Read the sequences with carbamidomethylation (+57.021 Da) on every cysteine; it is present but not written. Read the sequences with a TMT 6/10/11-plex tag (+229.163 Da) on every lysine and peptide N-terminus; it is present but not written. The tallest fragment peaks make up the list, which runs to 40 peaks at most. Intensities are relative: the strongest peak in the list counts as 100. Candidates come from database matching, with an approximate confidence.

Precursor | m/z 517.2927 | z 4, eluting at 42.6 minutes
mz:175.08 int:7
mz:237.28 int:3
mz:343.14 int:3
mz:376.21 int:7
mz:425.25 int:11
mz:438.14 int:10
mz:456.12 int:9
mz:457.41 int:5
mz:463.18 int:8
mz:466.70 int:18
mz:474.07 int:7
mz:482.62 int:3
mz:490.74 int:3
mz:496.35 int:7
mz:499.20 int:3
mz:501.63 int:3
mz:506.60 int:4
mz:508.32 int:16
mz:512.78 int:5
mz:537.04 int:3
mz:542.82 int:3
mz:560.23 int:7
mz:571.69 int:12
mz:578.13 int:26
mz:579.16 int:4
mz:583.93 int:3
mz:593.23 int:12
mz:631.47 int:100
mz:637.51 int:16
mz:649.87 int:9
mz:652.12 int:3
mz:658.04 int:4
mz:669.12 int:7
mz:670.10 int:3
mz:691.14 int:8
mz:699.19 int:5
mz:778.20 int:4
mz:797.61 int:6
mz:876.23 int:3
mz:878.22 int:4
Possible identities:
1) SRPVVITCVRPGGPADR: 0.99
PTMs: only the fixed ones
Precursor error: -0.0 ppm
Explained intensity: 48%
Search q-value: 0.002
Taxon: Mus musculus
Order not shown by the fragments: S1-V5, I6-T7, V9-D16
Peaks accounted for:
y1: 175.08
y9++: 463.18
y10++: 542.82
y12++: 649.87
b8++: 571.69
b16+++: 631.47
b2-NH3: 456.12
y13+++ or b10+++: 466.70
y11++ or b15+++: 593.23

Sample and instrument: The sample derives from Mus musculus. Cleaved with trypsin. Fragment ions were generated by CID. Fragment tolerance: 0.5 m/z.